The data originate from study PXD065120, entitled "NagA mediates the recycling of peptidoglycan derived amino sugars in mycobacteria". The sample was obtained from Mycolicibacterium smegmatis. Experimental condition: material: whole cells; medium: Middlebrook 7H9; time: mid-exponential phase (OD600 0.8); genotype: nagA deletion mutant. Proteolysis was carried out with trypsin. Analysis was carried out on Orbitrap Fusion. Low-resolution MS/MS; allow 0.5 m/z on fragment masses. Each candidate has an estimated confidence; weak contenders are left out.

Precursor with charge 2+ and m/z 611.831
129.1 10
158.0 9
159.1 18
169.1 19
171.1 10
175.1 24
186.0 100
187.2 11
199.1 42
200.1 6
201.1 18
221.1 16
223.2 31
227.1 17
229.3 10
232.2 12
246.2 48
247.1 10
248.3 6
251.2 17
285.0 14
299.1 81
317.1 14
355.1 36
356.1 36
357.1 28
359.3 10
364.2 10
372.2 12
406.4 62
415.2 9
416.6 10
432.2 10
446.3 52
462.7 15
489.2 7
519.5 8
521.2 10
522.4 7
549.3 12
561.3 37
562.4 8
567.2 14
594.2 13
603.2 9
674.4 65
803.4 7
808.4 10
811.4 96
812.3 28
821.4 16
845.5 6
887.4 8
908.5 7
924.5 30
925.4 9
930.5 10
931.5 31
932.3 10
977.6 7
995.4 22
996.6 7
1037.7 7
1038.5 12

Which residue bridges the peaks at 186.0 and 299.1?
The difference is 113.1, which corresponds to leucine or isoleucine (L/I), residue mass 113.1.

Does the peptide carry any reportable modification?
Negative.

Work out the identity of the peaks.
175.1 y1+ | 246.2 y2+ | 446.3 y4+ | 561.3 y5+ | 674.4 y6+ | 811.4 y7+ | 406.4 y7++ | 924.5 y8+ | 462.7 y8++ | 1037.7 y9+ | 519.5 y9++ | 186.0 b2+ | 299.1 b3+ | 549.3 b5+ | 977.6 b9+ | 489.2 b9++ | 169.1 b2-NH3+ | 158.0 a2+ or y1-NH3+ | 562.4 y5+ isotope | 812.3 y7+ isotope | 925.4 y8+ isotope

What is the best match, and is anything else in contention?
GQLIHIDAEAR
Confidence in the match: 99%

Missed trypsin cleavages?
No site was missed.

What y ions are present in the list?
y1, y2, y4, y5, y6, y7, y8 and y9.

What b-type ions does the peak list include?
b2, b3, b5 and b9.